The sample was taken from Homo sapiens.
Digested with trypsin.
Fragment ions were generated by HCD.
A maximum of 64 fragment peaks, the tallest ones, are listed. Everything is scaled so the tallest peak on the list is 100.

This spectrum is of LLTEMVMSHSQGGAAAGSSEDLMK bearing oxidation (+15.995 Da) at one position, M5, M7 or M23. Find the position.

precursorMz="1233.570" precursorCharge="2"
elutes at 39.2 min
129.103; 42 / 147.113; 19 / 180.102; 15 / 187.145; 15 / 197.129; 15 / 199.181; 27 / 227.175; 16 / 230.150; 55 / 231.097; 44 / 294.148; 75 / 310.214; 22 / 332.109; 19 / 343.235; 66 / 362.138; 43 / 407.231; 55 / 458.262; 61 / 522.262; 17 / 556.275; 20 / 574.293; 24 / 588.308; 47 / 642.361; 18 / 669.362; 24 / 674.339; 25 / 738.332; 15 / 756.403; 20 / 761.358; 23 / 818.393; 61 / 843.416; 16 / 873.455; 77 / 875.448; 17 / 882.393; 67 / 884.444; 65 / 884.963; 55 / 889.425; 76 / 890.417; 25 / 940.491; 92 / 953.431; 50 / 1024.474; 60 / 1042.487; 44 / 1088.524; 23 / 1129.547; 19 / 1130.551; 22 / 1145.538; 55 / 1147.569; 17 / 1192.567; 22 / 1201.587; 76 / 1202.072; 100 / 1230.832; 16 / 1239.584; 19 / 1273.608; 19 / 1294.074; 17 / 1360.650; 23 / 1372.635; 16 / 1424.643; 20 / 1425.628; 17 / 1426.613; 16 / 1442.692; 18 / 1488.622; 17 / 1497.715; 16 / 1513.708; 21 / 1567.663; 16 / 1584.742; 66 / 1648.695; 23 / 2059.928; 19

Ion evidence (y2 at 294.148, y8 at 882.393 and b16 at 1584.742) fits M23, not M7. Looking at y2 at 294.148, y10 at 1024.474 and b16 at 1584.742, the match is with M23, not with M5. M23 carries the modification: LLTEMVMSHSQGGAAAGSSEDLM[+15.9949]K.

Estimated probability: 99%
Matched peaks:
129.103,y1-H2O
147.113,y1
199.181,a2
227.175,b2
230.150,y2-CH4SO
294.148,y2
310.214,b3-H2O
332.109,internal SED
343.235,y3-CH4SO
362.138,internal TEM
407.231,y3
458.262,y4-CH4SO
522.262,y4
588.308,b5
669.362,b6-H2O
674.339,y6-CH4SO
738.332,y6
818.393,y8-CH4SO
882.393,y8
889.425,y9-CH4SO
953.431,y9
1024.474,y10
1042.487,b9
1088.524,y12-CH4SO
1129.547,b10
1130.551,b10 13C
1145.538,y13-CH4SO
1239.584,b11-H2O
1273.608,y14-CH4SO
1424.643,y15
1425.628,b14-NH3
1442.692,b14
1513.708,b15
1584.742,b16
1648.695,y17
2059.928,b21